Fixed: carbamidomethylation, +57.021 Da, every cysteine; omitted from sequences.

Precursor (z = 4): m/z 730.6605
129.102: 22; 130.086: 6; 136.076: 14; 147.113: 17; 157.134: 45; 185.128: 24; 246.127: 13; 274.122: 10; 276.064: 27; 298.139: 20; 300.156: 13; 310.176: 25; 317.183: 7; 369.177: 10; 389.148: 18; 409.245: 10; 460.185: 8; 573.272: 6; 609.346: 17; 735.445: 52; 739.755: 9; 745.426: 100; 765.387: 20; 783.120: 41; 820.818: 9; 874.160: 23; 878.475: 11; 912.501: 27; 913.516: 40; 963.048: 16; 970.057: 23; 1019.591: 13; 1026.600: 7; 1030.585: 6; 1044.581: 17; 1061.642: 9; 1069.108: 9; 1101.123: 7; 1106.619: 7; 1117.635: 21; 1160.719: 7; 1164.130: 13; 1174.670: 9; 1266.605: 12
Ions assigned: 129.102 -> y1-H2O, 130.086 -> y1-NH3, 136.076 -> Imm-Y, 147.113 -> y1, 157.134 -> a2, 185.128 -> b2, 246.127 -> int. CI-CO, 274.122 -> int. CI, 276.064 -> int. DC, 300.156 -> b3, 310.176 -> y2, 389.148 -> int. LDC, 409.245 -> y3, 460.185 -> b4, 573.272 -> b5, 735.445 -> y12^2, 745.426 -> y19^3, 783.120 -> y20^3, 820.818 -> y21^3, 874.160 -> y22^3, 912.501 -> y23^3, 970.057 -> y16^2, 1069.108 -> y18^2, 1117.635 -> y19^2
Candidates, best first:
* ALDCILPPTRPTDKPLRLPLQDVYK 0.90
Mods: only the fixed ones | Chemical formula: C132H219N35O37S | Monoisotopic mass: 2918.6052 Da | Precursor mass error: +2.6 ppm | Backbone bonds with an ion: 11 of 24 | Order not shown by the fragments: A1-L2, P8-T9, R10-D13, K14-D22

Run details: Source organism: Homo sapiens. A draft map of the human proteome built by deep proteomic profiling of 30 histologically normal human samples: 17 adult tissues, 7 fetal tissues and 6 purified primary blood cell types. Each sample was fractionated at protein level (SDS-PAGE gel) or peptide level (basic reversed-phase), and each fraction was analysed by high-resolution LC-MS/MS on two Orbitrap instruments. Experimental condition: clinical group: histologically normal; time: adult; material: natural killer cells; extract: basic reversed-phase peptide fractionation; method: basic reversed-phase fractionation, LTQ Orbitrap Elite; fraction: 13. Note that fragmentation was by HCD.